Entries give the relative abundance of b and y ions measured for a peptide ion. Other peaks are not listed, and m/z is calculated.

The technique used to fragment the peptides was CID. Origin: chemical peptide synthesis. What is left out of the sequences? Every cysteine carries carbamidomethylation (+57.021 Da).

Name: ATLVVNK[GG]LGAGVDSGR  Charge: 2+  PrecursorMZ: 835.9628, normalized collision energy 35
286.176 2 b3+
319.172 23 y3+
385.245 10 b4+
416.220 1 y9++
434.199 18 y4+
484.313 7 b5+
533.268 5 y5+
537.289 3 y10++
541.322 1 b10++
590.289 40 y6+
594.310 6 y11++
598.356 8 b6+
643.844 14 y12++
661.326 24 y7+
693.378 17 y13++
718.348 100 y8+
720.396 2 b14++
749.920 13 y14++
800.444 3 y15++
831.432 2 y9+
840.494 1 b7+
953.578 30 b8+
1010.599 8 b9+
1073.570 23 y10+
1081.636 15 b10+
1138.658 3 b11+
1187.613 40 y11+
1237.726 12 b12+
1286.681 23 y12+
1352.753 9 b13+
1385.750 2 y13+
1439.785 2 b14+
1496.807 2 b15+

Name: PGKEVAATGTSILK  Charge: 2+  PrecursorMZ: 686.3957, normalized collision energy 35
260.197 6 y2+
283.176 22 b3+
373.281 3 y3+
395.737 1 y8++
412.219 31 b4+
456.743 1 b10++
460.313 7 y4+
500.259 3 b11++
511.287 41 b5+
545.311 1 y11++
556.801 4 b12++
561.361 5 y5+
582.325 45 b6+
609.359 41 y12++
613.343 7 b13++
618.382 39 y6+
637.869 16 y13++
653.362 30 b7+
719.430 37 y7+
754.409 20 b8+
790.467 58 y8+
811.431 5 b9+
861.504 100 y9+
912.479 6 b10+
960.572 69 y10+
999.511 4 b11+
1089.615 49 y11+
1112.595 11 b12+
1217.710 2 y12+
1225.679 13 b13+
1274.731 2 y13+

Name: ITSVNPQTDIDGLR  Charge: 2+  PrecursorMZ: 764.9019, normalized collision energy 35
288.203 1 y2+
345.224 8 y3+
401.239 3 b4+
460.251 4 y4+
507.764 10 y9++
515.282 15 b5+
564.786 8 y10++
573.336 6 y5+
614.320 2 y11++
657.836 9 y12++
688.362 8 y6+
708.360 10 y13++
740.394 3 b7+
789.410 8 y7+
917.469 3 y8+
956.468 2 b9+
1014.521 100 y9+
1069.552 2 b10+
1128.564 55 y10+
1184.579 9 b11+
1227.633 3 y11+
1314.665 4 y12+
1354.685 3 b13+

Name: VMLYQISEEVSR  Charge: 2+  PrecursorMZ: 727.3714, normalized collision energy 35
231.116 12 b2+
262.151 16 y2+
344.200 19 b3+
361.219 10 y3+
474.243 3 y8++
490.262 25 y4+
507.264 14 b4+
555.775 3 y9++
612.317 40 y10++
619.305 29 y5+
635.322 24 b5+
677.837 9 y11++
706.337 100 y6+
748.406 35 b6+
819.421 64 y7+
835.438 9 b7+
947.479 58 y8+
964.481 10 b8+
1093.523 13 b9+
1110.543 56 y9+
1192.592 20 b10+
1223.627 38 y10+
1279.624 5 b11+

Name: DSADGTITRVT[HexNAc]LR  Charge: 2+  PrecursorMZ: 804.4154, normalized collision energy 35
508.754 18 b10++
610.354 100 y9++
667.867 1 y10++
691.398 1 y4+
703.386 57 y11++
746.902 70 y12++
1016.501 2 b10+
1405.765 2 y11+
1433.712 2 b12+

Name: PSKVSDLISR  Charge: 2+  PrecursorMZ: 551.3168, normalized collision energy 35
175.119 2 y1+
185.092 4 b2+
250.147 1 b5++
262.151 7 y2+
313.187 21 b3+
364.203 2 b7++
375.235 5 y3+
395.227 9 y7++
412.255 36 b4+
459.274 69 y8++
464.261 2 b9++
488.319 37 y4+
499.287 10 b5+
502.790 36 y9++
603.346 13 y5+
614.314 22 b6+
690.378 100 y6+
727.398 7 b7+
789.446 82 y7+
840.483 7 b8+
917.541 13 y8+
927.515 3 b9+
1004.573 5 y9+